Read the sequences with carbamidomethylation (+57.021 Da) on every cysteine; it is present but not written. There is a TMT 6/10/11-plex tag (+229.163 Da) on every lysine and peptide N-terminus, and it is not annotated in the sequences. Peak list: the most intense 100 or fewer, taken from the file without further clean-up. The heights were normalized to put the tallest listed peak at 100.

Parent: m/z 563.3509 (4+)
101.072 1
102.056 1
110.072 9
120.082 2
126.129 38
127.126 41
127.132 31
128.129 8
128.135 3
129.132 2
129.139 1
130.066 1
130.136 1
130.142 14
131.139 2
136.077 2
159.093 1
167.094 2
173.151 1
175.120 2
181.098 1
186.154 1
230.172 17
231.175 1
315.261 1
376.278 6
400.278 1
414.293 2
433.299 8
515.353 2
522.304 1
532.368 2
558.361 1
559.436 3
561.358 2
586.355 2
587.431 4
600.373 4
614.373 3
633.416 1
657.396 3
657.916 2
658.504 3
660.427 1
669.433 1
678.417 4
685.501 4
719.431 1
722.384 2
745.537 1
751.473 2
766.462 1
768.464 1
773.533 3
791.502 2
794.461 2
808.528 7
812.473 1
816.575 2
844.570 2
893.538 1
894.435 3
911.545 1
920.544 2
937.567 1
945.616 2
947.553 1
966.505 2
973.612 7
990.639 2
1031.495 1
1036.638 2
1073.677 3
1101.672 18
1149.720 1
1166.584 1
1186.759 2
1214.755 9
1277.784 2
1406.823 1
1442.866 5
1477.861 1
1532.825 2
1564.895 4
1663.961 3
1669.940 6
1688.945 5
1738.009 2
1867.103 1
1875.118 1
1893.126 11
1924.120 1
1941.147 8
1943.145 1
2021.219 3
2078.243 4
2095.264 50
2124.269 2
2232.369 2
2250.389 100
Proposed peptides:
  KVSAEQIVEIYRK (0.99)
Formula: C94[13C]12H179N22[15N]3O27
Theoretical neutral mass: 2249.3716 Da
Precursor error: +1.3 ppm
Cleavages seen: 10 of 12
Matched peaks: 2250.389 -> precursor+, 127.126 -> reporter, 126.129 -> reporter, 127.132 -> reporter, 1101.672 -> b6+, 230.172 -> tag ion, 130.142 -> reporter, 1214.755 -> b7+, 128.129 -> reporter, 808.528 -> y4+, 973.612 -> b5+, 376.278 -> y1+, 1442.866 -> b9+, 1564.895 -> y11+, 678.417 -> y3-NH3+, 587.431 -> b1+, 658.504 -> a2+, 128.135 -> reporter, 559.436 -> a1+, 1073.677 -> a6+, 773.533 -> b3+, 1663.961 -> y12+, 1277.784 -> y8+, 129.132 -> reporter, 131.139 -> reporter, 136.077 -> imm Y, 844.570 -> b4+, 1036.638 -> y6+, 945.616 -> a5+, 920.544 -> y5-NH3+, 515.353 -> y2-NH3+, 791.502 -> y4-NH3+, 1186.759 -> a7+, 816.575 -> a4+, 101.072 -> imm Q, 1477.861 -> y10+, 1406.823 -> y9+, 231.175 -> tag ion 13C, 1149.720 -> y7+, 129.139 -> reporter, 522.304 -> y11+++, 130.136 -> reporter, 102.056 -> imm E, 745.537 -> a3+, 1875.118 -> b12+, 937.567 -> y5+

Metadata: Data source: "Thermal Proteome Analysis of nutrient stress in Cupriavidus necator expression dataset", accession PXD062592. The sample comes from Cupriavidus necator H16. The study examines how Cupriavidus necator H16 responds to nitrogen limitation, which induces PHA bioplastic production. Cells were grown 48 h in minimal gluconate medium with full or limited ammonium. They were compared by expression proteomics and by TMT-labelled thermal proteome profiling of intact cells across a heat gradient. Sample details: strain: H16; material: cells. Enzyme used for proteolysis: trypsin. The spectra were recorded on Q Exactive. Note that fragments of known charge are reported as if singly charged.